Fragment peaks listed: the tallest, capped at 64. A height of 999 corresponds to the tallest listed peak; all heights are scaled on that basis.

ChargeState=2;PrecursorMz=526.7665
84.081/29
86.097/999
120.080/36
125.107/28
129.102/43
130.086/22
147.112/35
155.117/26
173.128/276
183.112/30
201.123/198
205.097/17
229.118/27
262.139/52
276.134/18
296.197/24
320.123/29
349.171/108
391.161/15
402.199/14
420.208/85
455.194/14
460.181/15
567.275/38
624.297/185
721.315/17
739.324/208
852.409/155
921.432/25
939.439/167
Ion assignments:
147.112 y1 +K
262.139 y2 +D
349.171 y3 +S
420.208 y4 +A
567.275 y5 +F
624.297 y6 +G
739.324 y7 +D
852.409 y8 +L
939.439 y9 +S
201.123 b2 +LS
129.102 y1-H2O
130.086 y1-NH3
402.199 y4-H2O
721.315 y7-H2O
921.432 y9-H2O
183.112 b2-H2O
296.197 b3-H2O
173.128 a2
205.097 GF internal
229.118 LD internal
276.134 GFA internal
320.123 DGF internal
391.161 DGFA internal
84.081 imm. K-NH3
86.097 imm. L/I
120.080 imm. F
Sequence: LSLDGFASDK
ID confidence: 0.99
Mods: none
Calculated monoisotopic mass: 1051.5186 Da
Mass error: -0.1 ppm
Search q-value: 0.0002
Measured neutral mass: 1051.518 Da
Order not shown by the fragments: none

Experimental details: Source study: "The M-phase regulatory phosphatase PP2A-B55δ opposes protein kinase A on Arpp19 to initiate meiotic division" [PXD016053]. This one is from Xenopus laevis. Digest: trypsin. The instrument used was Q Exactive Plus.